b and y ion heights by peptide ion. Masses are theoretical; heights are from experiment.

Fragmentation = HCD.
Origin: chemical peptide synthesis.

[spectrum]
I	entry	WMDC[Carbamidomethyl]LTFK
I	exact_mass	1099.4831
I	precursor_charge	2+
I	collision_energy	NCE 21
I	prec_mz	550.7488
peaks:
* 147.1128, Intensität 4.0 y1
* 294.1812, Intensität 6.0 y2
* 318.1271, Intensität 22.0 b2
* 395.2289, Intensität 6.0 y3
* 433.1540, Intensität 3.0 b3
* 508.3130, Intensität 3.0 y4
* 668.3436, Intensität 10.0 y5
* 783.3705, Intensität 100.0 y6
* 914.4110, Intensität 43.0 y7

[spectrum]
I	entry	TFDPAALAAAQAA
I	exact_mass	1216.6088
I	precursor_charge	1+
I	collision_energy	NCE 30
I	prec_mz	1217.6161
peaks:
* 364.1503, Intensität 19.0 b3
* 532.2402, Intensität 15.0 b5
* 603.2773, Intensität 74.0 b6
* 716.3614, Intensität 80.0 b7
* 787.3985, Intensität 100.0 b8
* 858.4356, Intensität 52.0 b9
* 929.4727, Intensität 29.0 b10

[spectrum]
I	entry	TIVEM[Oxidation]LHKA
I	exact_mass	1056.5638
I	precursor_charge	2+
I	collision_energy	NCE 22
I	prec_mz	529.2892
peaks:
* 215.1390, Intensität 51.0 b2
* 218.1499, Intensität 18.0 y2
* 314.2074, Intensität 10.0 b3
* 355.2088, Intensität 6.0 y3
* 422.2233, Intensität 44.0 y7^2+
* 443.2500, Intensität 2.0 b4
* 468.2929, Intensität 4.0 y4
* 478.7653, Intensität 6.0 y8^2+
* 484.7653, Intensität 18.0 b8^2+
* 615.3283, Intensität 7.0 y5
* 703.3695, Intensität 2.0 b6
* 744.3709, Intensität 27.0 y6
* 840.4284, Intensität 13.0 b7
* 843.4393, Intensität 100.0 y7

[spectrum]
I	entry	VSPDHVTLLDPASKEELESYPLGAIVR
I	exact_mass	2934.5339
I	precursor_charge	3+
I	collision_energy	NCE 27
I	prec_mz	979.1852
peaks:
* 175.1190, Intensität 9.8 y1
* 187.1077, Intensität 4.3 b2
* 274.1874, Intensität 3.3 y2
* 284.1605, Intensität 1.1 b3
* 363.2371, Intensität 5.4 y7^2+
* 387.2714, Intensität 4.3 y3
* 444.7687, Intensität 2.2 y8^2+
* 458.3085, Intensität 1.1 y4
* 515.3300, Intensität 8.7 y5
* 536.2463, Intensität 14.1 b5
* 628.4141, Intensität 3.3 y6
* 635.3148, Intensität 30.4 b6
* 666.8433, Intensität 1.1 b13^2+
* 725.4669, Intensität 100.0 y7
* 730.8908, Intensität 2.2 b14^2+
* 736.3624, Intensität 8.7 b7
* 738.3907, Intensität 2.2 y13^2+
* 795.4121, Intensität 8.7 b15^2+
* 802.4381, Intensität 5.4 y14^2+
* 845.9542, Intensität 8.7 y15^2+
* 849.4465, Intensität 10.9 b8
* 859.9334, Intensität 16.3 b16^2+
* 881.4727, Intensität 1.1 y16^2+
* 888.5302, Intensität 28.3 y8
* 916.4755, Intensität 16.3 b17^2+
* 929.9991, Intensität 80.4 y17^2+
* 962.5306, Intensität 18.5 b9
* 975.5622, Intensität 52.2 y9
* 980.9968, Intensität 15.2 b18^2+
* 987.5126, Intensität 8.7 y18^2+
* 1024.5128, Intensität 10.9 b19^2+
* 1044.0546, Intensität 7.6 y19^2+
* 1077.5575, Intensität 53.3 b10
* 1100.5967, Intensität 7.6 y20^2+
* 1104.6047, Intensität 35.9 y10
* 1106.0444, Intensität 14.1 b20^2+
* 1151.1205, Intensität 23.9 y21^2+
* 1200.6547, Intensität 9.8 y22^2+
* 1217.6888, Intensität 17.4 y11
* 1245.6473, Intensität 6.5 b12
* 1269.1841, Intensität 3.3 y23^2+
* 1275.1421, Intensität 1.1 b24^2+
* 1331.6842, Intensität 2.2 b25^2+
* 1332.6794, Intensität 6.5 b13
* 1346.7314, Intensität 12.0 y12
* 1375.2240, Intensität 2.2 y25^2+
* 1475.7740, Intensität 12.0 y13
* 1603.8690, Intensität 2.2 y14

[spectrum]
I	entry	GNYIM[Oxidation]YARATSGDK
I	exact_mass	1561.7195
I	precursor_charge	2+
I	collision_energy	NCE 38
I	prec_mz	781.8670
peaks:
* 147.1128, Intensität 36.4 y1
* 172.0717, Intensität 100.0 b2
* 262.1397, Intensität 14.8 y2
* 319.1612, Intensität 18.2 y3
* 335.1350, Intensität 92.0 b3
* 406.1932, Intensität 22.7 y4
* 448.2191, Intensität 8.0 b4
* 484.7434, Intensität 3.4 y9^2+
* 507.2409, Intensität 10.2 y5
* 558.2611, Intensität 4.5 y10^2+
* 578.2780, Intensität 10.2 y6
* 614.8032, Intensität 6.8 y11^2+
* 734.3792, Intensität 10.2 y7
* 805.4163, Intensität 23.9 y8
* 968.4796, Intensität 50.0 y9
* 985.4560, Intensität 3.4 b8
* 1115.5150, Intensität 17.0 y10
* 1228.5990, Intensität 4.5 y11

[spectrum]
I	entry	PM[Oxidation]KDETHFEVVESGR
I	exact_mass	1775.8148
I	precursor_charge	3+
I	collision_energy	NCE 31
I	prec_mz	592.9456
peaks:
* 175.1190, Intensität 14.8 y1
* 245.0954, Intensität 37.0 b2
* 319.1725, Intensität 25.9 y3
* 373.1904, Intensität 3.7 b3
* 428.1869, Intensität 48.1 b7^2+
* 448.2150, Intensität 40.7 y4
* 488.2173, Intensität 18.5 b4
* 501.7211, Intensität 33.3 b8^2+
* 530.2645, Intensität 22.2 y9^2+
* 547.2834, Intensität 77.8 y5
* 566.2424, Intensität 51.9 b9^2+
* 580.7884, Intensität 18.5 y10^2+
* 615.7766, Intensität 22.2 b10^2+
* 617.2599, Intensität 11.1 b5
* 645.3097, Intensität 11.1 y11^2+
* 646.3519, Intensität 77.8 y6
* 665.3108, Intensität 7.4 b11^2+
* 702.8231, Intensität 37.0 y12^2+
* 766.8706, Intensität 85.2 y13^2+
* 775.3945, Intensität 100.0 y7
* 840.3883, Intensität 18.5 y14^2+
* 855.3665, Intensität 11.1 b7
* 922.4629, Intensität 88.9 y8
* 1059.5217, Intensität 7.4 y9

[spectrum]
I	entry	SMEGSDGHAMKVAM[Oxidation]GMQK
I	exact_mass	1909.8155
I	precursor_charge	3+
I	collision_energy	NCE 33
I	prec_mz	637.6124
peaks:
* 147.1128, Intensität 18.0 y1
* 219.0798, Intensität 52.0 b2
* 275.1714, Intensität 10.0 y2
* 348.1224, Intensität 6.0 b3
* 406.2119, Intensität 4.0 y3
* 463.2333, Intensität 14.0 y4
* 610.2687, Intensität 6.0 y5
* 624.3065, Intensität 12.0 y11^2+
* 652.8173, Intensität 24.0 y12^2+
* 681.3058, Intensität 24.0 y6
* 710.3307, Intensität 16.0 y13^2+
* 753.8467, Intensität 12.0 y14^2+
* 780.3743, Intensität 16.0 y7
* 782.3575, Intensität 92.0 y15^2+
* 846.8787, Intensität 100.0 y16^2+
* 908.4692, Intensität 14.0 y8
* 1039.5098, Intensität 12.0 y9
* 1110.5469, Intensität 6.0 y10

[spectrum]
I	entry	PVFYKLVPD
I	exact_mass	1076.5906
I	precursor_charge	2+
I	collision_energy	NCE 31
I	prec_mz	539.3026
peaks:
* 197.1284, Intensität 29.0 b2
* 231.0975, Intensität 100.0 y2
* 330.1660, Intensität 3.0 y3
* 344.1969, Intensität 10.0 b3
* 424.2574, Intensität 3.0 b7^2+
* 472.7838, Intensität 1.0 b8^2+
* 507.2602, Intensität 5.0 b4
* 571.3450, Intensität 2.0 y5
* 635.3552, Intensität 8.0 b5
* 734.4083, Intensität 5.0 y6
* 748.4392, Intensität 17.0 b6
* 847.5076, Intensität 20.0 b7
* 881.4767, Intensität 9.0 y7
* 980.5452, Intensität 2.0 y8

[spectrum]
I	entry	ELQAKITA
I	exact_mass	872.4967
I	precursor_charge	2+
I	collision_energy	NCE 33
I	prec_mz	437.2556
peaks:
* 191.1026, Intensität 100.0 y2
* 243.1339, Intensität 19.7 b2
* 304.1867, Intensität 19.7 y3
* 316.1923, Intensität 4.9 y6^2+
* 372.7343, Intensität 3.3 y7^2+
* 432.2816, Intensität 55.8 y4
* 442.2296, Intensität 3.3 b4
* 503.3188, Intensität 98.3 y5
* 570.3246, Intensität 3.3 b5
* 631.3774, Intensität 39.4 y6
* 683.4086, Intensität 13.1 b6

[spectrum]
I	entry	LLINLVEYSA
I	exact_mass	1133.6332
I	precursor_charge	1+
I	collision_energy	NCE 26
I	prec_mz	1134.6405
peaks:
* 177.0870, Intensität 2.0 y2
* 227.1754, Intensität 18.0 b2
* 340.1503, Intensität 5.0 y3
* 340.2595, Intensität 9.0 b3
* 454.3024, Intensität 100.0 b4
* 469.1929, Intensität 5.0 y4
* 567.3865, Intensität 70.0 b5
* 568.2613, Intensität 5.0 y5
* 666.4549, Intensität 50.0 b6
* 681.3454, Intensität 4.0 y6
* 795.4974, Intensität 36.0 b7
* 908.4724, Intensität 2.0 y8
* 958.5608, Intensität 24.0 b8
* 1045.5928, Intensität 10.0 b9

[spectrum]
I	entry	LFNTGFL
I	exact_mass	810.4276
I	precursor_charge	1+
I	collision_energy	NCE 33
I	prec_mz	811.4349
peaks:
* 261.1598, Intensität 100.0 b2
* 279.1703, Intensität 34.0 y2
* 336.1918, Intensität 11.0 y3
* 375.2027, Intensität 43.0 b3
* 437.2395, Intensität 11.0 y4
* 476.2504, Intensität 20.0 b4
* 533.2719, Intensität 43.0 b5
* 551.2824, Intensität 9.0 y5
* 680.3402, Intensität 17.0 b6

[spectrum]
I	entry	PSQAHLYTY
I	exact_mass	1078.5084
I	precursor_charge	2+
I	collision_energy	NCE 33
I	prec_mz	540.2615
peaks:
* 182.0812, Intensität 76.0 y1
* 185.0921, Intensität 17.0 b2
* 261.1270, Intensität 45.0 b5^2+
* 283.1288, Intensität 89.0 y2
* 313.1506, Intensität 12.0 b3
* 317.6690, Intensität 59.0 b6^2+
* 384.1878, Intensität 19.0 b4
* 399.2007, Intensität 26.0 b7^2+
* 446.1922, Intensität 4.0 y3
* 449.7245, Intensität 15.0 b8^2+
* 521.2466, Intensität 100.0 b5
* 634.3307, Intensität 77.0 b6
* 696.3351, Intensität 11.0 y5
* 767.3723, Intensität 5.0 y6
* 797.3940, Intensität 29.0 b7
* 895.4308, Intensität 5.0 y7
* 898.4418, Intensität 9.0 b8
* 982.4629, Intensität 21.0 y8

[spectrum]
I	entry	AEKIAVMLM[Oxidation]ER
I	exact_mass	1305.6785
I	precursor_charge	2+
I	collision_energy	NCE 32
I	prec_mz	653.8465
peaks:
* 175.1190, Intensität 25.2 y1
* 201.0870, Intensität 14.1 b2
* 329.1819, Intensität 15.1 b3
* 348.1644, Intensität 7.1 y5^2+
* 442.2660, Intensität 43.4 b4
* 513.3031, Intensität 13.1 b5
* 553.8066, Intensität 27.3 y9^2+
* 564.2810, Intensität 11.1 y4
* 612.3715, Intensität 3.0 b6
* 695.3215, Intensität 25.2 y5
* 794.3899, Intensität 29.3 y6
* 865.4270, Intensität 100.0 y7
* 978.5111, Intensität 47.5 y8
* 1106.6061, Intensität 4.0 y9

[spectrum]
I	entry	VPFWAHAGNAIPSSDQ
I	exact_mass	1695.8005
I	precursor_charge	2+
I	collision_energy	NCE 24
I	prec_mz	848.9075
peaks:
* 147.0764, Intensität 4.0 y1
* 262.1034, Intensität 3.0 y2
* 349.1354, Intensität 3.0 y3
* 436.1674, Intensität 2.0 y4
* 526.2590, Intensität 3.0 b10^2+
* 533.2202, Intensität 100.0 y5
* 582.8011, Intensität 2.0 b11^2+
* 646.3043, Intensität 3.0 y6
* 738.3722, Intensität 2.0 b6
* 775.8730, Intensität 2.0 b15^2+
* 799.3734, Intensität 1.0 y15^2+
* 809.4093, Intensität 2.0 b7
* 980.4737, Intensität 1.0 b9
* 1051.5109, Intensität 7.0 b10
* 1164.5948, Intensität 56.0 b11